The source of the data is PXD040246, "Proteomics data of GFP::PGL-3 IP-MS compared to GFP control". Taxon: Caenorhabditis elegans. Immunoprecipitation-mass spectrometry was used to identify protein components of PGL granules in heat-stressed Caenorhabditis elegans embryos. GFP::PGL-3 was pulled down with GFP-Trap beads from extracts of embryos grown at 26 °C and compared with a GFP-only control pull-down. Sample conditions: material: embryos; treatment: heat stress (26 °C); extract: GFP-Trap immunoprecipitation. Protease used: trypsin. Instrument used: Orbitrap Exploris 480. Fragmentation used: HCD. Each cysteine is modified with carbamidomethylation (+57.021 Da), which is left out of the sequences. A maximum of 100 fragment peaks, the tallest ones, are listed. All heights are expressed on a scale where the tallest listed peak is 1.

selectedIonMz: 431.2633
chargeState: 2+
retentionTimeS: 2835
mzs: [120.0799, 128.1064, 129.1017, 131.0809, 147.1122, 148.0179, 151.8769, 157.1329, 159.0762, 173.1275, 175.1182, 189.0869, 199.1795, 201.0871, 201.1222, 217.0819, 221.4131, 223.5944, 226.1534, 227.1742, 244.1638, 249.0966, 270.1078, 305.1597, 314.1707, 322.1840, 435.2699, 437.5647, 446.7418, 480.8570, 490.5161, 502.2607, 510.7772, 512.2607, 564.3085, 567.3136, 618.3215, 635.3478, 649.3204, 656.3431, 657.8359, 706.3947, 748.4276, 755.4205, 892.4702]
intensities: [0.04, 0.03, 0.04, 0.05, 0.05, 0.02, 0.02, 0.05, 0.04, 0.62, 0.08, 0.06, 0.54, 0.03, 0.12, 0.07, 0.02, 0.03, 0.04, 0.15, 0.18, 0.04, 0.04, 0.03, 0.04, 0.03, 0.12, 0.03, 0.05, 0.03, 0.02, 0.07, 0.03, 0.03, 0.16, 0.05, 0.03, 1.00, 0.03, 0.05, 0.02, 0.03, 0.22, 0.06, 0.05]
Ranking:
1. LLAELFR: 98%
PTMs: none
Precursor error: +0.1 ppm
Matched intensity: 55%
Bonds covered: 6 of 6
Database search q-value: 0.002
Precursor neutral mass: 860.512 Da
Order not shown by the fragments: none
Peak identities:
- y5+, 635.3478
- a2+, 199.1795
- y6+, 748.4276
- y4+, 564.3085
- b2+, 227.1742
- y3+, 435.2699
- y1+, 175.1182
- int LAE, 314.1707
- imm. F, 120.0799
- y2+, 322.1840
- y2-NH3+, 305.1597
- y5-NH3+, 618.3215
- int AE, 201.0871